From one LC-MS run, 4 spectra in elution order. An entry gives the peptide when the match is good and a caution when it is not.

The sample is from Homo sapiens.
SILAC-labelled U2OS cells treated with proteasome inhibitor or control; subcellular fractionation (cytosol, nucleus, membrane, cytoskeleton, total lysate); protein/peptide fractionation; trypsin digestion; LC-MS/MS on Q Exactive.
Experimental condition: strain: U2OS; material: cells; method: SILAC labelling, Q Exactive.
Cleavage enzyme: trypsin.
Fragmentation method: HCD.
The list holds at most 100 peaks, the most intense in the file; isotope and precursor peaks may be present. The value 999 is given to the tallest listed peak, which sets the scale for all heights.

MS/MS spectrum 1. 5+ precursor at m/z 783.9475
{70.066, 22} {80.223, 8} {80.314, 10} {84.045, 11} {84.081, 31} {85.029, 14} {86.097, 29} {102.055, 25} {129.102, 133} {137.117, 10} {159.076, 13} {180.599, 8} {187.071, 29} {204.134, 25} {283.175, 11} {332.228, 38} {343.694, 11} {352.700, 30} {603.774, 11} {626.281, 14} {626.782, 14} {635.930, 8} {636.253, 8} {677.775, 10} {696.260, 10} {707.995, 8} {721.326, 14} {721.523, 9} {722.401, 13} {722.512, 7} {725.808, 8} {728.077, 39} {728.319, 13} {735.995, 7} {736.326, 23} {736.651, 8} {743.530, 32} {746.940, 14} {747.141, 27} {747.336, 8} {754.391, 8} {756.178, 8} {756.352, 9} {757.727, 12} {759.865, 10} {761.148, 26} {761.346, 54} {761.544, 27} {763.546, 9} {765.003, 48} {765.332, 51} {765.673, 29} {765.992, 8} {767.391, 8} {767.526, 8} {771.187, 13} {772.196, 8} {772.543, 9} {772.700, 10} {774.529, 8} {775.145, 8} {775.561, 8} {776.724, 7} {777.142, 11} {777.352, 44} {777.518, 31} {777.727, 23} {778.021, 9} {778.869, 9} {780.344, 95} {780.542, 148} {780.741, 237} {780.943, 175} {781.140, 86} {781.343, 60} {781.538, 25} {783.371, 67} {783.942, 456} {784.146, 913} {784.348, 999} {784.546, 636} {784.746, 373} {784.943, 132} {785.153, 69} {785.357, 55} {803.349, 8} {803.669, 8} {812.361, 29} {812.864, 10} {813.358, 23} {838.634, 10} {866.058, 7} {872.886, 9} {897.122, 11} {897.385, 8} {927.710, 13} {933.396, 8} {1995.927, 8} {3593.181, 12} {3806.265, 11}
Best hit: DAENHEAQLKN[Deamidated]GSLDSPGKQDTEEDEEEDEKDKGK
Confidence: 70%
Not ruled out: DAENHEAQ[Deamidated]LKNGSLDSPGKQDTEEDEEEDEKDKGK, probability 15%
Matched peaks, assuming the first:
70.066	immonium P
84.045	immonium E-H2O
84.081	immonium K-NH3
86.097	immonium L/I
102.055	immonium E
129.102	y1-H2O
159.076	a2
187.071	b2
204.134	y2
283.175	int PGK
332.228	y3
343.694	y6-H2O 2+
352.700	y6 2+
603.774	y10 2+
626.281	b11 2+
626.782	b11 2+ isotope
696.260	b6
725.808	y12 2+
735.995	y19 3+
765.003	y20 3+
765.332	y20 3+ isotope
765.673	y20 3+ 2nd isotope
780.344	p-H2O 5+
780.542	p-NH3 5+
780.741	p-NH3 5+ isotope
780.943	p-NH3 5+ 2nd isotope
781.140	p-NH3 5+ 3rd isotope
783.942	p 5+
784.146	p 5+ isotope
784.348	p 5+ 2nd isotope
784.546	p 5+ 3rd isotope
803.349	y21 3+
812.361	b15 2+
812.864	b15 2+ isotope

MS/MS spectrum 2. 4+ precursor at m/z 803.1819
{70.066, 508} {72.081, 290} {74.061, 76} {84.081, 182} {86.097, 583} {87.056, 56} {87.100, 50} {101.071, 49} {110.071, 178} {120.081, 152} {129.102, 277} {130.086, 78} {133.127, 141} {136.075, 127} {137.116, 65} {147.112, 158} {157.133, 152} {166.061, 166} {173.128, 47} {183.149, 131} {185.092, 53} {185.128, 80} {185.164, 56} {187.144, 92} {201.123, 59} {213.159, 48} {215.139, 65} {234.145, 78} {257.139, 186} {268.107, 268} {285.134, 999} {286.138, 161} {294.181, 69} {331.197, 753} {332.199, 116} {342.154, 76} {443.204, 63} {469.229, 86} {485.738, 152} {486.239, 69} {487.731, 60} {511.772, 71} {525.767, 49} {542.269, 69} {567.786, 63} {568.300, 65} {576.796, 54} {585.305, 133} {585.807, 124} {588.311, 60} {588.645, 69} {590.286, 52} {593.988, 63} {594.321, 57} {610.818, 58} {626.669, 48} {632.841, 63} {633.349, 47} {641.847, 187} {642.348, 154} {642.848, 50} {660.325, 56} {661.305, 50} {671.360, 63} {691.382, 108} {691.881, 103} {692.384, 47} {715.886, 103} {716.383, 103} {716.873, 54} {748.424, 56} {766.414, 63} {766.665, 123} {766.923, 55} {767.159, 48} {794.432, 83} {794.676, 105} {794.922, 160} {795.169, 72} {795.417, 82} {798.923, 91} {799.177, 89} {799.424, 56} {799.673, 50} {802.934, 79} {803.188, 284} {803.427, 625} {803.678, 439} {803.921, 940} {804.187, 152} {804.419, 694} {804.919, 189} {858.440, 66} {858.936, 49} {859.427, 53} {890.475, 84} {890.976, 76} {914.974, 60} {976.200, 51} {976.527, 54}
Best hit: FHGTVKAENGKLVINGNPITIFQERDPSK
Confidence: 99%
Matched peaks:
70.066	immonium P
72.081	immonium V
74.061	y1 2+
84.081	immonium K-NH3
86.097	immonium L/I
87.056	immonium N
87.100	immonium L/I isotope
101.071	immonium Q
110.071	immonium H
120.081	immonium F
129.102	y1-H2O
130.086	y1-NH3
147.112	y1
173.128	int TV-CO
185.092	int PS
185.164	int LV-CO
187.144	int IT-CO
201.123	int TV
213.159	int LV
215.139	int IT
234.145	y2
257.139	a2
285.134	b2
286.138	b2 isotope
331.197	y3
332.199	y3 isotope
342.154	b3
443.204	b4
542.269	b5
576.796	b11-NH3 2+
585.305	b11 2+
585.807	b11 2+ isotope
593.988	b17 3+
594.321	b17 3+ isotope
610.818	y10 2+
632.841	b12-H2O 2+
641.847	b12 2+
642.348	b12 2+ isotope
642.848	b12 2+ 2nd isotope
691.382	b13 2+
691.881	b13 2+ isotope
692.384	b13 2+ 2nd isotope
715.886	y12 2+
716.383	y12 2+ isotope
766.414	y28 4+
766.665	y28 4+ isotope
798.923	p-NH3 4+
799.177	p-NH3 4+ isotope
799.424	p-NH3 4+ 2nd isotope
799.673	p-NH3 4+ 3rd isotope
858.440	y15 2+
858.936	y15 2+ isotope
859.427	y7
890.475	b17 2+
890.976	b17 2+ isotope
914.974	y16 2+

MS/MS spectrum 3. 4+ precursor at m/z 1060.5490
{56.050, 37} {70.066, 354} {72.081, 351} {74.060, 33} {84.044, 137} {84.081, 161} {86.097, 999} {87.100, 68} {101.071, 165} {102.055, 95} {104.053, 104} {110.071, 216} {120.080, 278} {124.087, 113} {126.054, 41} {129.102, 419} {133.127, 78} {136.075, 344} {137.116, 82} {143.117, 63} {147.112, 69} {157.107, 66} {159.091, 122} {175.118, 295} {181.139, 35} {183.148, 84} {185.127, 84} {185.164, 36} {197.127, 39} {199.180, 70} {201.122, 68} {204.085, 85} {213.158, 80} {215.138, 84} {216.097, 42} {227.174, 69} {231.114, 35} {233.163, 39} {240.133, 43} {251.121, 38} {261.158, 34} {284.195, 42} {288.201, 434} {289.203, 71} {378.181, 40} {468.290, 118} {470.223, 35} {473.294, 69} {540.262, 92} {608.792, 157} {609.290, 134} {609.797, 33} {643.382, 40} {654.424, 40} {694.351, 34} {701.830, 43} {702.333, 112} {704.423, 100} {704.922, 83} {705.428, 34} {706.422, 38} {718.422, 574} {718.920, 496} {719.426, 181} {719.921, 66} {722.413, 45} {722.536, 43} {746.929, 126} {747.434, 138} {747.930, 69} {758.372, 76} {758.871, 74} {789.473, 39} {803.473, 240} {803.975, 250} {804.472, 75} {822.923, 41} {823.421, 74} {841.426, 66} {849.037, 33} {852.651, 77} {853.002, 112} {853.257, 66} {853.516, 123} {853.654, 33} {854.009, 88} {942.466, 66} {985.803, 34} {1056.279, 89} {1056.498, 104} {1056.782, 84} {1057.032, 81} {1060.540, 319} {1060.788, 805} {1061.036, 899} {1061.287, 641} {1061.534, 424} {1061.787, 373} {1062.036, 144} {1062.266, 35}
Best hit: RGILTLKYPIEHGIITNWDDMEKIWHHTFYNELR
Confidence: 90%
Matched peaks:
70.066	immonium P
74.060	immonium T
84.044	immonium E-H2O
84.081	immonium K-NH3
86.097	immonium L/I
87.100	immonium L/I isotope
102.055	immonium E
104.053	immonium M
110.071	immonium H
120.080	immonium F
136.075	immonium Y
157.107	y1-H2O
159.091	immonium W
175.118	y1
197.127	int LT-H2O
199.180	int IL-CO
215.138	int LT
216.097	int TN
227.174	int IL
284.195	int GIL
288.201	y2
289.203	y2 isotope
473.294	b8 2+
540.262	y8 2+
608.792	y9 2+
609.290	y9 2+ isotope
609.797	y9 2+ 2nd isotope
654.424	b6
694.351	y5
701.830	y10 2+
758.372	y11 2+
758.871	y11 2+ isotope
841.426	y6
853.002	b15 2+
942.466	y7
985.803	y23 3+
1056.279	p-NH3 4+
1060.540	p 4+
1060.788	p 4+ isotope
1061.036	p 4+ 2nd isotope
1061.287	p 4+ 3rd isotope

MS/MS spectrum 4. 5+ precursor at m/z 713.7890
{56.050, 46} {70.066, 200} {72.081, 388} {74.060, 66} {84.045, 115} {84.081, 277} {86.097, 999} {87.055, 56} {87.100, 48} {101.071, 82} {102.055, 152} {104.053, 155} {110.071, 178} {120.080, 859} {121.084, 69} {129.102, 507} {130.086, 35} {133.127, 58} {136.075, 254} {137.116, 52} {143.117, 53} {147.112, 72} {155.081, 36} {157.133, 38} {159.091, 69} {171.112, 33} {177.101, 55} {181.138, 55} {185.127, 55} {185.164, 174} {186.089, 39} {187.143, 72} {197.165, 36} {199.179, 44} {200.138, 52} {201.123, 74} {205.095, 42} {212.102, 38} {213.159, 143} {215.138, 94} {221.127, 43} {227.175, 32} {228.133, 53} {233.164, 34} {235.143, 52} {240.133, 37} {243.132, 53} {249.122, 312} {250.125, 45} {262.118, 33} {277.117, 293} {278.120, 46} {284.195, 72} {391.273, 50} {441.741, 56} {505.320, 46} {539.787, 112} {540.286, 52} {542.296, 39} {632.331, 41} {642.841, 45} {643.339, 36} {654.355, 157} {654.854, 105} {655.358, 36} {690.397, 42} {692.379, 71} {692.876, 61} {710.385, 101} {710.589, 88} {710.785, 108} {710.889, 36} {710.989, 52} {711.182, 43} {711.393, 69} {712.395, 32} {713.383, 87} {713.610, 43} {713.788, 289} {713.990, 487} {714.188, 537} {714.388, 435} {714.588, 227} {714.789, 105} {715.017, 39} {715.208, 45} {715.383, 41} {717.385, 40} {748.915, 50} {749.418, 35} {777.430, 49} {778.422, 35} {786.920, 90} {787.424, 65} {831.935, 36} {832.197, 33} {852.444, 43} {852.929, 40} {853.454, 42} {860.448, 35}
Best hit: KLELSENRIFGGLDMLAEKLPNLTHLNLSGNK
Confidence: 90%
Matched peaks:
70.066	immonium P
74.060	y1 2+
84.045	immonium E-H2O
84.081	immonium K-NH3
86.097	immonium L/I
87.055	immonium N
87.100	immonium L/I isotope
102.055	immonium E
104.053	immonium M
110.071	immonium H
120.080	immonium F
121.084	immonium F isotope
129.102	y1-H2O
130.086	y1-NH3
147.112	y1
228.133	int GGL
262.118	int FGG
441.741	y8 2+
632.331	y6
654.355	y12 2+
654.854	y12 2+ isotope
655.358	y12 2+ 2nd isotope
710.385	p-NH3 5+
710.589	p-NH3 5+ isotope
710.785	p-NH3 5+ 2nd isotope
710.989	p-NH3 5+ 3rd isotope
713.788	p 5+
713.990	p 5+ isotope
714.188	p 5+ 2nd isotope
714.388	p 5+ 3rd isotope
778.422	b14-NH3 2+
786.920	b14 2+
787.424	b14 2+ isotope
852.444	b15 2+